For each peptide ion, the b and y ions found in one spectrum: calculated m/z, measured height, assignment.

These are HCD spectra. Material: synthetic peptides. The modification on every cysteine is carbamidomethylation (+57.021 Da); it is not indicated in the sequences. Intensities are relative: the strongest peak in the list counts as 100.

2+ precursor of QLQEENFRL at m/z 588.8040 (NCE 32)
-----
132.1019; 3.0 y1
242.1499; 17.0 b2
288.2030; 15.0 y2
370.2085; 4.0 b3
435.2714; 15.0 y3
468.2327; 1.0 y7^2
523.2567; 33.0 b8^2
549.3143; 39.0 y4
678.3569; 54.0 y5
807.3995; 89.0 y6
935.4581; 100.0 y7
1048.5422; 15.0 y8
-----

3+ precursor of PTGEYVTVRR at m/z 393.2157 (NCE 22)
-----
175.1190; 2.0 y1
199.1077; 6.0 b2
397.2376; 6.0 y6^2
461.7589; 2.0 y7^2
490.2696; 62.0 y8^2
531.3362; 1.0 y4
540.7935; 100.0 y9^2
-----

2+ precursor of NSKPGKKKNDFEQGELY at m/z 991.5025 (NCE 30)
-----
182.0812; 3.0 y1
202.0822; 9.0 b2
330.1772; 14.0 b3
427.2299; 3.0 b4
481.2293; 1.0 y4
609.2878; 8.0 y5
612.3464; 6.0 b6
622.8409; 1.0 b11^2
687.3622; 5.0 b12^2
738.3304; 2.0 y6
740.4413; 7.0 b7
751.3915; 32.0 b13^2
778.3912; 1.0 y13^2
779.9023; 12.0 b14^2
826.9175; 23.0 y14^2
844.4235; 91.0 b15^2
868.5363; 6.0 b8
885.3989; 3.0 y7
890.9650; 13.0 y15^2
900.9656; 100.0 b16^2
934.4811; 5.0 y16^2
1097.6062; 10.0 b10
1242.5637; 6.0 y10
1244.6746; 5.0 b11
1370.6587; 4.0 y11
1373.7172; 10.0 b12
1501.7758; 3.0 b13
1555.7751; 3.0 y13
1652.8279; 33.0 y14
1687.8398; 1.0 b15
-----

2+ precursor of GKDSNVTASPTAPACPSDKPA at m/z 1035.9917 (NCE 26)
-----
187.1077; 8.3 y2
301.1506; 8.3 b3
315.2027; 25.0 y3
601.2940; 41.7 b6
614.3144; 41.7 y6
702.3417; 16.7 b7
773.3788; 41.7 b8
774.3451; 25.0 y7
842.4040; 16.7 y17^2
860.4108; 75.0 b9
942.4349; 100.0 y9
942.9415; 50.0 b19^2
943.4335; 41.7 y19^2
991.4678; 16.7 b20^2
1013.4720; 25.0 y10
1058.5112; 16.7 b11
1129.5483; 83.3 b12
1211.5725; 75.0 y12
1297.6383; 16.7 b14
1298.6045; 50.0 y13
1369.6416; 25.0 y14
1457.6689; 25.0 b15
1470.6893; 33.3 y15
-----

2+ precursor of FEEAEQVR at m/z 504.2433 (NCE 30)
-----
175.1190; 6.0 y1
274.1874; 5.0 y2
277.1183; 42.0 b2
301.6665; 1.0 y5^2
402.2459; 12.0 y3
406.1609; 8.0 b3
477.1980; 1.0 b4
531.2885; 16.0 y4
602.3256; 38.0 y5
731.3682; 100.0 y6
860.4108; 25.0 y7
-----

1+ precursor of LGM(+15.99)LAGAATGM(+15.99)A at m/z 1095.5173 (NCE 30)
-----
237.0903; 40.4 y2
294.1118; 47.5 y3
318.1482; 100.0 b3
395.1595; 61.6 y4
431.2323; 13.1 b4
466.1966; 43.4 y5
502.2694; 57.6 b5
537.2337; 14.1 y6
559.2908; 25.2 b6
594.2552; 51.5 y7
630.3279; 69.7 b7
665.2923; 35.4 y8
701.3651; 44.4 b8
778.3763; 16.2 y9
802.4128; 26.3 b9
859.4342; 16.2 b10
1006.4696; 12.1 b11
-----

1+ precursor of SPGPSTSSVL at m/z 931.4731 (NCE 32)
-----
185.0921; 40.6 b2
242.1135; 42.8 b3
339.1663; 50.5 b4
426.1983; 39.6 b5
527.2460; 45.0 b6
614.2780; 36.3 b7
690.3668; 67.0 y7
701.3101; 40.6 b8
747.3883; 53.9 y8
800.3785; 92.3 b9
844.4411; 100.0 y9
-----

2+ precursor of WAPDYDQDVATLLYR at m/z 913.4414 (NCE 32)
-----
175.1190; 31.0 y1
258.1237; 20.0 b2
338.1823; 20.0 y2
451.2664; 34.0 y3
564.3504; 17.0 y4
665.3981; 32.0 y5
736.4352; 79.0 y6
784.8832; 100.0 y13^2
835.5036; 63.0 y7
950.5306; 67.0 y8
1078.5891; 69.0 y9
1193.6161; 76.0 y10
1356.6794; 56.0 y11
1471.7063; 55.0 y12
1568.7592; 64.0 y13
-----

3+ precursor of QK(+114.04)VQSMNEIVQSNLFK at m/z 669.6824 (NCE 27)
-----
147.1128; 12.0 y1
261.1577; 5.0 y4^2
294.1812; 12.0 y2
371.2037; 5.0 b2
407.2653; 3.0 y3
418.2372; 8.0 y7^2
465.7267; 9.0 b7^2
470.2722; 4.0 b3
474.7793; 3.0 y8^2
521.3082; 5.0 y4
530.2480; 39.0 b8^2
586.7900; 8.0 b9^2
598.3307; 2.0 b4
608.3402; 30.0 y5
636.3243; 7.0 b10^2
661.8423; 3.0 y11^2
685.3628; 4.0 b5
700.3536; 3.0 b11^2
736.3988; 53.0 y6
816.4033; 12.0 b6
835.4672; 100.0 y7
930.4462; 8.0 b7
1059.4888; 26.0 b8
1077.5939; 12.0 y9
1172.5729; 5.0 b9
1191.6368; 8.0 y10
-----

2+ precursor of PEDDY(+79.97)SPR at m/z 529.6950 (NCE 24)
-----
175.1190; 3.0 y1
227.1026; 49.0 b2
272.1717; 6.0 y2
342.1296; 13.0 b3
359.2037; 6.0 y3
457.1565; 24.0 b4
481.1686; 2.0 y7^2
602.2334; 31.0 y4
700.1862; 2.0 b5
717.2604; 18.0 y5
787.2182; 4.0 b6
832.2873; 100.0 y6
961.3299; 37.0 y7
-----

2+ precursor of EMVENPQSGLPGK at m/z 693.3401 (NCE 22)
-----
147.1128; 2.0 y1
204.1343; 5.0 y2
261.0904; 17.0 b2
301.1870; 100.0 y3
360.1588; 11.0 b3
392.2216; 1.0 y8^2
414.2711; 4.0 y4
449.2431; 5.0 y9^2
471.2926; 6.0 y5
489.2014; 8.0 b4
513.7643; 3.0 y10^2
558.3246; 8.0 y6
563.2986; 13.0 y11^2
603.2443; 10.0 b5
628.8188; 1.0 y12^2
686.3832; 2.0 y7
783.4359; 54.0 y8
828.3557; 1.0 b7
897.4789; 25.0 y9
915.3876; 2.0 b8
972.4091; 2.0 b9
1026.5215; 22.0 y10
1085.4932; 27.0 b10
1125.5898; 13.0 y11
-----

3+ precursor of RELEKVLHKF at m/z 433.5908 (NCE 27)
-----
166.0863; 89.8 y1
272.6657; 7.1 y4^2
286.1510; 13.3 b2
294.1812; 41.8 y2
322.2000; 17.4 y5^2
328.6899; 4.1 b5^2
378.2242; 36.7 b6^2
386.2474; 14.3 y6^2
399.2350; 30.6 b3
431.2401; 36.7 y3
434.7662; 9.2 b7^2
503.2956; 100.0 b8^2
528.2776; 88.8 b4
544.3242; 42.9 y4
643.3926; 30.6 y5
656.3726; 64.3 b5
755.4410; 9.2 b6
771.4875; 6.1 y6
868.5251; 8.2 b7
1005.5840; 5.1 b8
-----

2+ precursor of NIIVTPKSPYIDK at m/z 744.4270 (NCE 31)
-----
147.1128; 31.0 y1
228.1343; 100.0 b2
262.1397; 28.0 y2
341.2183; 68.0 b3
375.2238; 8.0 y3
427.2607; 5.0 b8^2
440.2867; 16.0 b4
474.2635; 10.0 y8^2
524.7873; 13.0 y9^2
538.2871; 2.0 y4
541.3344; 8.0 b5
574.3215; 7.0 y10^2
630.8635; 35.0 y11^2
635.3399; 26.0 y5
687.4056; 8.0 y12^2
722.3719; 14.0 y6
850.4669; 5.0 y7
853.5142; 5.0 b8
947.5197; 58.0 y8
1048.5674; 40.0 y9
1113.6302; 5.0 b10
1147.6357; 43.0 y10
1226.7144; 4.0 b11
1260.7198; 22.0 y11
1341.7413; 4.0 b12
-----